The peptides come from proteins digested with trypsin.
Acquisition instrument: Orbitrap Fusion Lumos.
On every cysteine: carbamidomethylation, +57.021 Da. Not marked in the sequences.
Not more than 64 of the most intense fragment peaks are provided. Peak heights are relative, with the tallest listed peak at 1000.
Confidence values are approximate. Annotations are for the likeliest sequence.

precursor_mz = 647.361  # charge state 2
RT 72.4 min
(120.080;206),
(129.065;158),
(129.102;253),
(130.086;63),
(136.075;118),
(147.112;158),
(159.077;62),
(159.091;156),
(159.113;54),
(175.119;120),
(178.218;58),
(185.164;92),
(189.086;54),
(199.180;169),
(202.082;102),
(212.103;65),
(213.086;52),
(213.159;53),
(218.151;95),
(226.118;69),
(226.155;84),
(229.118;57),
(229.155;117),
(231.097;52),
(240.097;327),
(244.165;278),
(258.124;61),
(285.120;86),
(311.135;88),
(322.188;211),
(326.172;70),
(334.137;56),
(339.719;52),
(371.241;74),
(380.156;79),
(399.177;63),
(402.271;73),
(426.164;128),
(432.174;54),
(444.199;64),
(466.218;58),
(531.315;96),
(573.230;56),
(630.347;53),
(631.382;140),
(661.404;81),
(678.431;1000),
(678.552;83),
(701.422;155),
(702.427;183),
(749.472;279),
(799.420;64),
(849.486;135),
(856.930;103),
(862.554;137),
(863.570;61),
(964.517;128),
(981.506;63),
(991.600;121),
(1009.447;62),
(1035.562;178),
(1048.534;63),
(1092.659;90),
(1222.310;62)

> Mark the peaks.
y1+ = 175.119 | y3+ = 371.241 | y6+ = 678.431 | y6++ = 339.719 | y7+ = 749.472 | y8+ = 862.554 | y9+ = 991.600 | y10+ = 1092.659 | b2+ = 202.082 | b4+ = 432.174 | y6-NH3+ = 661.404 | b3-H2O+ = 285.120

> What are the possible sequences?
NSTELAPPLPVR 99%

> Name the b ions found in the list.
b2 and b4.